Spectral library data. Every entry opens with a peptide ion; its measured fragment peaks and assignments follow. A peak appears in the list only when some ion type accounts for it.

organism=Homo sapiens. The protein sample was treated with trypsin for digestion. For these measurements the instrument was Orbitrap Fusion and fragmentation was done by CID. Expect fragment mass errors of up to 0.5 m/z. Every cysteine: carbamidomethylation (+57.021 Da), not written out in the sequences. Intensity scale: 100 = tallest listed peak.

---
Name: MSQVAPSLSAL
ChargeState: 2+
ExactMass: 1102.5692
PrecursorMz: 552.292
mz_values: [132.16, 203.18, 290.23, 347.21, 418.25, 446.22, 517.23, 518.13, 569.33, 587.38, 588.33, 658.42, 659.41, 683.39, 701.34, 796.43, 814.50, 883.49, 901.57, 954.48, 972.58]
intensity_values: [15, 31, 11, 23, 11, 28, 60, 23, 12, 100, 34, 32, 13, 19, 17, 11, 27, 42, 29, 14, 17]
ann: ["y1", "y2", "y3", "b3", "a4", "b4", "b5", "b5 13C", "y6-H2O", "y6", "y6 13C", "y7", "y7 13C", "b7-H2O", "b7", "b8-H2O", "b8", "b9-H2O", "b9", "b10-H2O", "y10"]
Reliability: 99%

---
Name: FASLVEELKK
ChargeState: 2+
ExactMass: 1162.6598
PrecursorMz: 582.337
mz_values: [129.10, 147.19, 191.12, 219.16, 275.22, 288.18, 306.07, 373.19, 391.26, 401.28, 419.29, 473.62, 517.31, 573.69, 646.41, 745.51, 858.61, 859.63, 928.61, 945.61, 1016.70, 1017.66, 1018.60]
intensity_values: [7, 6, 22, 29, 6, 8, 17, 6, 9, 15, 7, 63, 12, 52, 36, 66, 31, 22, 6, 100, 20, 22, 7]
ann: ["y1-H2O", "y1", "a2", "b2", "y2", "b3-H2O", "b3", "y6^2+", "a4", "b4-H2O", "b4", "y8^2+", "y4", "prec-H2O^2+", "y5", "y6", "y7", "y7 13C", "y8-NH3", "y8", "y9", "b9", "b9 13C"]
Reliability: 99%